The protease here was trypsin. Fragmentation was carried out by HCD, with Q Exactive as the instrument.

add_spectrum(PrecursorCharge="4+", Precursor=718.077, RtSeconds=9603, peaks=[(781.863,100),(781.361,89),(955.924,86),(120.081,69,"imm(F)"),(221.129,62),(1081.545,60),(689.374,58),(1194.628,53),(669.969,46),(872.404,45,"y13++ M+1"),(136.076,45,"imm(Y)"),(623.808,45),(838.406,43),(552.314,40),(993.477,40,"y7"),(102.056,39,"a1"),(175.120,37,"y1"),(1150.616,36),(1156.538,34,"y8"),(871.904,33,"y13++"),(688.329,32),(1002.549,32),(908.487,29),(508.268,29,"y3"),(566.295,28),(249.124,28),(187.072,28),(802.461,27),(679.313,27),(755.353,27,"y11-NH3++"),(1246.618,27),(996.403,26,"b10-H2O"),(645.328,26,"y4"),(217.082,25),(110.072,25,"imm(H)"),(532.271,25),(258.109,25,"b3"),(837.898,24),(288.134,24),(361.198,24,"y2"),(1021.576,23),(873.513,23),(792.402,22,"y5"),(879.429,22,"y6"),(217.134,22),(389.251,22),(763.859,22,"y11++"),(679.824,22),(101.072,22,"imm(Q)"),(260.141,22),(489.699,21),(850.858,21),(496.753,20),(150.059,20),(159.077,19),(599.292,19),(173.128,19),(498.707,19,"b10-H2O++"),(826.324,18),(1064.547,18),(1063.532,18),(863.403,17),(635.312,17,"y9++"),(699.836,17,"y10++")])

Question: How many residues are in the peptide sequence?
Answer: Peptide length = 24 residues.

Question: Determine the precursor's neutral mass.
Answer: Neutral mass = 4 × (m/z − 1.00728) = 2868.279 Da.

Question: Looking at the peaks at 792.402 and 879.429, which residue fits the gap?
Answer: Gap: 87.027 | Match: serine (S) | Residue mass: 87.032

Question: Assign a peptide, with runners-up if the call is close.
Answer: EAGHSSQETSLSEQELYNSFHFWR
Assignment confidence: very high, 99%

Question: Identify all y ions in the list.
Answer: y1, y2, y3, y4, y5, y6, y7, y8, y9, y10, y11 and y13.

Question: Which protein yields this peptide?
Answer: Serine/threonine-protein phosphatase 4 regulatory subunit 1 (PPP4R1, A0A8V0XCW9, Gallus gallus), residues 509 to 532.

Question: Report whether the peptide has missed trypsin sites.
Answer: No site was missed.